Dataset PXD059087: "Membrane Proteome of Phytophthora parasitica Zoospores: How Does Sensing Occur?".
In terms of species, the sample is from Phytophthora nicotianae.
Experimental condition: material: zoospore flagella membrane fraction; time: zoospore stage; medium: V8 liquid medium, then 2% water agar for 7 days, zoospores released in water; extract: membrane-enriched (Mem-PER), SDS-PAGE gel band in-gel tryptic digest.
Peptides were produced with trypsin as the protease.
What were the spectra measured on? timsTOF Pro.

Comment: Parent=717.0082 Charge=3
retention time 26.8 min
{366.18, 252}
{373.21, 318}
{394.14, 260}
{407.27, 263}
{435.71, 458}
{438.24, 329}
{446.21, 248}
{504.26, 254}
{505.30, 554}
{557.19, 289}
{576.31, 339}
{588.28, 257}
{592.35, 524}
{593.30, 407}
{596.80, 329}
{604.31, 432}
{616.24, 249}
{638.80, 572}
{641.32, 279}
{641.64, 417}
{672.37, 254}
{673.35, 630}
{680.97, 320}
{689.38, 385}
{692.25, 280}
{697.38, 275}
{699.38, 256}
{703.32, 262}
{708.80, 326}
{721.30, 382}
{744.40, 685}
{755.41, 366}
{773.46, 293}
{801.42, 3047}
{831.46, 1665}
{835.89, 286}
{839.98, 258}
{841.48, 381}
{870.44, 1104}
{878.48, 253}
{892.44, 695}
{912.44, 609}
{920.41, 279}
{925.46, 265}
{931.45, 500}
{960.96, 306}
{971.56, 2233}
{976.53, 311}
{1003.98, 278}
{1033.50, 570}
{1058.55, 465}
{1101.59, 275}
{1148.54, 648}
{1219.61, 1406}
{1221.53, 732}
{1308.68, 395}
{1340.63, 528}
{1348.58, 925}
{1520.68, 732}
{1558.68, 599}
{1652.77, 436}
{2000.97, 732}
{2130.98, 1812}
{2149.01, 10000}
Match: DLHLLYDYDAEGADGKPEK
Confidence: 99%
Could also be: none
Modified residues: none; Chemical formula: C95H141N23O34; Monoisotopic mass: 2148.0011 Da; Intensity explained: 47%; Bonds covered: 12 of 18; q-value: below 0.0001
Assigned peaks: 373.21: y3, 673.35: y6, 744.40: y7, 801.42: y8, 835.89: y15++, 892.44: y16++, 960.96: y17++, 366.18: b3, 592.35: b5, 755.41: b6, 870.44: b7, 1033.50: b8, 1148.54: b9, 703.32: b12++, 912.44: y9-H2O, 1652.77: y15-H2O, 2149.01: p, 557.19: int(YDYD)